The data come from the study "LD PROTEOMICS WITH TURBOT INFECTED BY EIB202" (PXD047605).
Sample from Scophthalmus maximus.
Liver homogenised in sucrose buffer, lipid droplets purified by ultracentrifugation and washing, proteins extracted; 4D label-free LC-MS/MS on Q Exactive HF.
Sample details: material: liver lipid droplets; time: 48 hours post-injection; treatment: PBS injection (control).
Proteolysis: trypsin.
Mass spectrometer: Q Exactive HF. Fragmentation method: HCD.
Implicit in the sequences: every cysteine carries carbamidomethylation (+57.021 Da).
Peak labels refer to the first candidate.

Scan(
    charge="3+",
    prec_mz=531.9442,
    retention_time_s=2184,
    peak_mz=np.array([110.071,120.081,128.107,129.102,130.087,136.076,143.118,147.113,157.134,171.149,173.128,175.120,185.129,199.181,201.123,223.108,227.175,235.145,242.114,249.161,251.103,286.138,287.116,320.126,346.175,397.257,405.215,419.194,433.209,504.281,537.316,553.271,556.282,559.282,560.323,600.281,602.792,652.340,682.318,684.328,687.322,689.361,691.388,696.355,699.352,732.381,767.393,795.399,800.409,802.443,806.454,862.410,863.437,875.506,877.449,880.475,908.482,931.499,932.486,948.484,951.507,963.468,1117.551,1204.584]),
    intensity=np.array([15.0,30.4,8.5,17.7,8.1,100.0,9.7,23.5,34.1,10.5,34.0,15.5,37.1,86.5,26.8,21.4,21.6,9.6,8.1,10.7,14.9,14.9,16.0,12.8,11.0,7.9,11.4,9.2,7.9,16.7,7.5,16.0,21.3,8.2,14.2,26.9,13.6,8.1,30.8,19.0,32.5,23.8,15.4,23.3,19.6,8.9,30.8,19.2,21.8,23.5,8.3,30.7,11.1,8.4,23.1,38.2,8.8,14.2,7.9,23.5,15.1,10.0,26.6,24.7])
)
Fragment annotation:
147.113 y1+
397.257 y3+
560.323 y4+
689.361 y5+
802.443 y6+
931.499 y7+
1117.551 y9+
559.282 y9++
1204.584 y10+
602.792 y10++
684.328 y11++
227.175 b2+
129.102 y1-H2O+
130.087 y1-NH3+
199.181 a2+
110.071 imm H
136.076 imm Y
Matches: {"LIYSGEELEYHLK": 0.99}
Mods: none
Molecular formula: C74H112N16O23
Calculated mass: 1592.8086 Da
Precursor error: +1.3 ppm
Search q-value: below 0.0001
Measured neutral mass: 1592.811 Da